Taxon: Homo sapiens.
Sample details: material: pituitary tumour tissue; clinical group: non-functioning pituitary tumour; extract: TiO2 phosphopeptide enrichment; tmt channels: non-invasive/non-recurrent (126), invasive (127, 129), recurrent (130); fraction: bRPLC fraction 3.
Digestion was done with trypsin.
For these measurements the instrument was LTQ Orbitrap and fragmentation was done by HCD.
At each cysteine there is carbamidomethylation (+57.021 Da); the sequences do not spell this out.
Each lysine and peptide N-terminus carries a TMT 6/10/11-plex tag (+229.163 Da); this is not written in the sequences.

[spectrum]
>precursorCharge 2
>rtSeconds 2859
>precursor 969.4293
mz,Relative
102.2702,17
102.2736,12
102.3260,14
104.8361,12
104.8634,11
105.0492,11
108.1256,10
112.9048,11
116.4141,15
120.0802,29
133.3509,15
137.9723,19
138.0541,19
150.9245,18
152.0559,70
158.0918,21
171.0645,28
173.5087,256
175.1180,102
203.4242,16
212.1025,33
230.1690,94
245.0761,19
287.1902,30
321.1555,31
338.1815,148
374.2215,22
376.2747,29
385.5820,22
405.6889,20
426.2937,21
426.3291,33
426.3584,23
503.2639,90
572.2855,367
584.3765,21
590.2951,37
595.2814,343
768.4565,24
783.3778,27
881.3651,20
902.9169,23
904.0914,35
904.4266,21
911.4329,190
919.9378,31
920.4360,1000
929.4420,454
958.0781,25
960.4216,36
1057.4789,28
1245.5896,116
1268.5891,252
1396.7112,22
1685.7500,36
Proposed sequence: GSES(ph)PNSFLDQEYR (0.99)
PTMs: phosphorylation on S4; Bonds covered: 8 of 13; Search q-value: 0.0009; Organism: Homo sapiens; Observed mass: 1936.844 Da; Order not fixed by the main ion series: P5-N6, S7-D10, Q11-E12
Peak labels: imm. F = 120.0802, y1-NH3 = 158.0918, y1 = 175.1180, internal PN = 212.1025, intact tag = 230.1690, b1 = 287.1902, y2-NH3 = 321.1555, y2 = 338.1815, b2 = 374.2215, b3 = 503.2639, b4-H3PO4 = 572.2855, y4 = 595.2814, b6-H3PO4 = 783.3778, b6 = 881.3651, precursor-H3PO4++ = 920.4360, precursor-H2O++ = 960.4216, b10-H3PO4 = 1245.5896, y10 = 1268.5891